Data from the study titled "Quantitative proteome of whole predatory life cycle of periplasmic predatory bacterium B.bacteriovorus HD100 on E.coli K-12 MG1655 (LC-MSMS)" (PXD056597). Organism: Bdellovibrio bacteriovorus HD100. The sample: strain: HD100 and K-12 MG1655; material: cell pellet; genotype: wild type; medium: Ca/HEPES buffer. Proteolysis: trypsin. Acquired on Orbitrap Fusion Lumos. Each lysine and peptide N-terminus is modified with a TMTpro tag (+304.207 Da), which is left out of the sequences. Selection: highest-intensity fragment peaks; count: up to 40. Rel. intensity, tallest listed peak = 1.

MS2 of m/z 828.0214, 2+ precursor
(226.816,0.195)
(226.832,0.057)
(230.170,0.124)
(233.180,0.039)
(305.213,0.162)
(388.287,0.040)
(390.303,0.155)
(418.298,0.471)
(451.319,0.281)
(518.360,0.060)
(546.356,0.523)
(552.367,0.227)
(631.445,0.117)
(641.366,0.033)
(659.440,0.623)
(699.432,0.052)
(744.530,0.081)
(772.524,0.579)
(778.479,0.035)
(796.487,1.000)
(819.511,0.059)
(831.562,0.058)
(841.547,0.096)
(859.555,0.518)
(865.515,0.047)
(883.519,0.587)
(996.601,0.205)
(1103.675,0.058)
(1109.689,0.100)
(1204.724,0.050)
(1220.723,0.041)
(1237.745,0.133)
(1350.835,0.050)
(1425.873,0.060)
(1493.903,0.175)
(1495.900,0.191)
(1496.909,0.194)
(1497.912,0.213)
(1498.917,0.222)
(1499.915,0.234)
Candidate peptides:
* LQLLSPFTK [high]
Calculated monoisotopic mass: 1654.0315 Da; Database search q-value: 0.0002; Species: Bdellovibrio bacteriovorus
Peak identities:
m/z 451.319: y1
m/z 552.367: y2
m/z 699.432: y3
m/z 796.487: y4
m/z 883.519: y5
m/z 996.601: y6
m/z 1109.689: y7
m/z 1237.745: y8
m/z 418.298: b1
m/z 546.356: b2
m/z 659.440: b3
m/z 772.524: b4
m/z 859.555: b5
m/z 1103.675: b7
m/z 1204.724: b8
m/z 778.479: y4-H2O
m/z 865.515: y5-H2O
m/z 1220.723: y8-NH3
m/z 841.547: b5-H2O
m/z 390.303: a1
m/z 518.360: a2
m/z 631.445: a3
m/z 744.530: a4
m/z 831.562: a5
m/z 819.511: precursor-NH3++
m/z 305.213: tag ion